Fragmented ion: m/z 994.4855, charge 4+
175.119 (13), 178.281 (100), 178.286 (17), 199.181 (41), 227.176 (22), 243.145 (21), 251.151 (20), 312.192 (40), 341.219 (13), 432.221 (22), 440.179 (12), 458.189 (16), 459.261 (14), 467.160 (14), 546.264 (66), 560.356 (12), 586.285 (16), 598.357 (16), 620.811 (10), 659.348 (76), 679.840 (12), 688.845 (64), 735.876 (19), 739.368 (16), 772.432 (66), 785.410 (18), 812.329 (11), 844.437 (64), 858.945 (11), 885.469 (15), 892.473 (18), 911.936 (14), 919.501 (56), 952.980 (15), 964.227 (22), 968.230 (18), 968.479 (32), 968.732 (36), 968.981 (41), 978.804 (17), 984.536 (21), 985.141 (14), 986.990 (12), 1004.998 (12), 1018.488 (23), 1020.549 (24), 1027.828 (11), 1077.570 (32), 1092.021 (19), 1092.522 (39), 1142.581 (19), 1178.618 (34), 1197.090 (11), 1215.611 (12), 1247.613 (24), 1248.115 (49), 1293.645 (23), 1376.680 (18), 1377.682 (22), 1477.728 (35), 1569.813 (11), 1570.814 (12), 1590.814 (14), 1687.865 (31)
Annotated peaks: 175.119: y1 | 432.221: y4 | 546.264: y5 | 659.348: y6 | 772.432: y7 | 919.501: y8 | 1020.549: y9 | 1077.570: y10 | 1293.645: y12 | 952.980: b16 2+ | 1376.680: y13-H2O | 688.845: y13-H2O 2+ | 1477.728: y14-CH4SO | 1590.814: y15-CH4SO | 1687.865: y16-CH4SO | 341.219: int IIN | 1377.682: y13-H2O M+1
Top candidate: LQNKETGELKEQEVFMGDFPLM[Oxidation]TESGTFIINGAER (more likely than not); alternatively LQNKETGELKEQEVFM[Oxidation]GDFPLMTESGTFIINGAER (less likely)
Positional isomers that this scan does not fully resolve.

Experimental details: Crosslinking mass spectrometry was used to probe how binding of the delta subunit and HelD reshapes Bacillus subtilis RNA polymerase. RNAP purified from a helD/rpoE deletion strain was assembled alone, with delta, with HelD, or with both. Each complex was crosslinked with sulfo-SDA and analysed unfractionated and as size-exclusion fractions enriched for crosslinked peptides. Conditions of this sample: organism: Bacillus subtilis; material: purified RNA polymerase complex; genotype: RNAP from helD and rpoE (delta) deletion strain; treatment: none (RNAP alone); extract: SEC-enriched crosslinked peptides; fraction: SEC fraction 5. Protease: trypsin. These spectra were measured on Orbitrap Fusion Lumos.